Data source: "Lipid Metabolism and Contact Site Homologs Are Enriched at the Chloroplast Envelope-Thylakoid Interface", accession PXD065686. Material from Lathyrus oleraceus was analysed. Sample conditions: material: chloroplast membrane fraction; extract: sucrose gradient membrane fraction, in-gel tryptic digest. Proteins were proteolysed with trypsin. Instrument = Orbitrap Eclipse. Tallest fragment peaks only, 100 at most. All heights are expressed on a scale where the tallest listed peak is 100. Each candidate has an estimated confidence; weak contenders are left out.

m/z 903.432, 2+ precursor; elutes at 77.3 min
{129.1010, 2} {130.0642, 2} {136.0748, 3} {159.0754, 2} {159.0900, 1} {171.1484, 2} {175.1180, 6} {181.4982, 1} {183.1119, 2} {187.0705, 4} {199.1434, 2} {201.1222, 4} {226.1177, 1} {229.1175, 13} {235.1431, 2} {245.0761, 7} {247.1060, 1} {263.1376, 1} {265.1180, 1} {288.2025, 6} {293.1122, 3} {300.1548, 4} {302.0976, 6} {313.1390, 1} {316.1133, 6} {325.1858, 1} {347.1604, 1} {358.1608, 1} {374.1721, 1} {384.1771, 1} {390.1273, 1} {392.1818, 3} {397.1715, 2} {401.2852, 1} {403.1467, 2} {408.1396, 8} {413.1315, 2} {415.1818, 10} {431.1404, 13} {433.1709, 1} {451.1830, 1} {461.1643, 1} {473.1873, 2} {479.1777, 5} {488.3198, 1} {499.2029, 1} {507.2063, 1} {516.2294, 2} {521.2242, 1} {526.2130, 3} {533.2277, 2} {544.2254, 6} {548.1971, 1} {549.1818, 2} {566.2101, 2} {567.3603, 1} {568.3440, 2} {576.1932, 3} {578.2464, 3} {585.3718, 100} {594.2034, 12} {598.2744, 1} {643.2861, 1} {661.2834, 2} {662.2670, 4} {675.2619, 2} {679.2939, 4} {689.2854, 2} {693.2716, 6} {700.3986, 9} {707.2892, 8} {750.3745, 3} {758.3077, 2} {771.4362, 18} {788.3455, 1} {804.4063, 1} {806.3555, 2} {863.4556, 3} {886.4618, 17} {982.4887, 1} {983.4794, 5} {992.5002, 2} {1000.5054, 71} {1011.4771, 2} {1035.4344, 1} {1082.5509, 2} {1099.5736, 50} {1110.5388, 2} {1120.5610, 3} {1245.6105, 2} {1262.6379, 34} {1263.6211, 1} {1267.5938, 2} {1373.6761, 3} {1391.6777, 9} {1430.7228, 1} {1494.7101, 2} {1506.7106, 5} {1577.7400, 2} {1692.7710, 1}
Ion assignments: {"y(1)": 175.12, "y(2)": 288.20, "y(3)": 401.29, "y(4)": 488.32, "y(5)": 585.37, "y(6)": 700.40, "y(7)": 771.44, "y(8)": 886.46, "y(9)": 1000.51, "y(10)": 1099.57, "y(11)": 1262.64, "y(12)": 1391.68, "y(13)": 1506.71, "y(14)": 1577.74, "y(15)": 1692.77, "b(2)": 229.12, "b(3)": 300.15, "b(4)": 415.18, "b(5)": 544.23, "b(6)": 707.29, "b(7)": 806.36, "b(9)": 1035.43, "y(5)-H2O": 567.36, "y(5)-NH3": 568.34, "y(9)-H2O": 982.49, "y(9)-NH3": 983.48, "y(10)-NH3": 1082.55, "y(11)-NH3": 1245.61, "y(12)-H2O": 1373.68, "b(4)-H2O": 397.17, "b(5)-H2O": 526.21, "b(7)-H2O": 788.35, "a(2)": 201.12, "a(5)": 516.23, "a(6)": 679.29, "internal-DA-CO": 159.08, "internal-DA": 187.07, "internal-YV-CO": 235.14, "internal-DE": 245.08, "internal-YV": 263.14, "internal-EY-CO": 265.12, "internal-EY": 293.11, "internal-DAD": 302.10, "internal-ADE": 316.11, "internal-EYV-H2O": 374.17, "internal-DEY-H2O": 390.13, "internal-EYV": 392.18, "internal-DEY": 408.14, "internal-DADE": 431.14, "internal-ADEY": 479.18, "internal-DEYV": 507.21, "imm Y": 136.07}
Possible identities: {"IDADEYVNDADPSILR": "99%"}
Calculated mass: 1804.8479 Da
Intensity explained: 83%
Protein match: Carotene epsilon-monooxygenase, chloroplastic (KIW84_062084, A0A9D5A5C6)
Residues whose order the peaks leave open: none